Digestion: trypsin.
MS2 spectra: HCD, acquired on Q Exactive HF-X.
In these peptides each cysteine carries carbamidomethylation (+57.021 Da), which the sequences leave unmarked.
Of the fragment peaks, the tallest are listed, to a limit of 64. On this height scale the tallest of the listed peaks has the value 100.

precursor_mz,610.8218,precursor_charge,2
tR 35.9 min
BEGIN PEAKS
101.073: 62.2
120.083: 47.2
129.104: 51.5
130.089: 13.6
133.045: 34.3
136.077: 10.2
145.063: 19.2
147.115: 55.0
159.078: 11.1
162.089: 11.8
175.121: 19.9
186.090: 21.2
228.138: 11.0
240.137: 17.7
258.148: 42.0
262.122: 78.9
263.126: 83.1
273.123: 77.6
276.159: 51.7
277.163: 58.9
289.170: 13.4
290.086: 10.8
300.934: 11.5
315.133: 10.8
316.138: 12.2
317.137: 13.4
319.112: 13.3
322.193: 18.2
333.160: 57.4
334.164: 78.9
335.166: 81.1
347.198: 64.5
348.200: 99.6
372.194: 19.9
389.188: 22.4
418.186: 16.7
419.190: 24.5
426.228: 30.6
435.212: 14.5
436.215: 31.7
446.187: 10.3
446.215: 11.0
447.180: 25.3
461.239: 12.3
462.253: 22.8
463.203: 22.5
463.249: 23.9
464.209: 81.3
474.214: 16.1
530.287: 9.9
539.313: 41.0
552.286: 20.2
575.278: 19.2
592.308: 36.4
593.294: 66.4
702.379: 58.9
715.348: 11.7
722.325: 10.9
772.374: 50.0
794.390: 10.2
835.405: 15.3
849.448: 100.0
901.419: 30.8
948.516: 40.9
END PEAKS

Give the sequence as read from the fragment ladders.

The neutral mass is 1219.629 Da for the 2+ precursor at m/z 610.8218.

y ions: C-terminus first, starting mass water plus a proton (19.018):
y1 175.121: +156.103 = R
y3 426.228: +251.107 = a gap that fits H + N (order open)
y4 539.313: +113.085 = L/I
y5 702.379: +163.066 = Y
y6 849.448: +147.069 = F
y7 948.516: +99.068 = V
What is left from the last y ion to MH+: 272.12 = an unresolved gap

b-ion ladder, read starting at the N-terminus, from a single proton (1.007):
b2 145.063: +144.056 = a gap that fits G + S (order open)
b3 273.123: +128.060 = Q
b4 372.194: +99.071 = V

Together the steps give {144.056}QVFYL{251.107}R, with each open stretch written as its mass. L is written for L/I.

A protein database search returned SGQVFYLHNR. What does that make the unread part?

- SG: calculated 144.053, observed 144.056
- HN: calculated 251.102, observed 251.107
Peptide mass: 1219.610 Da (calculated).

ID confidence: very strong, 99%
Peak labels: 101.073: immonium Q, 120.083: immonium F, 136.077: immonium Y, 145.063: b2, 175.121: y1, 273.123: b3, 372.194: b4, 426.228: y3, 539.313: y4, 702.379: y5, 849.448: y6, 948.516: y7
Probable co-eluting peptide: TGCEGYTEFR (2+, m/z 610.27): 159.078: b2, 319.112: b3, 322.193: y2, 552.286: y4, 715.348: y5, 772.374: y6, 901.419: y7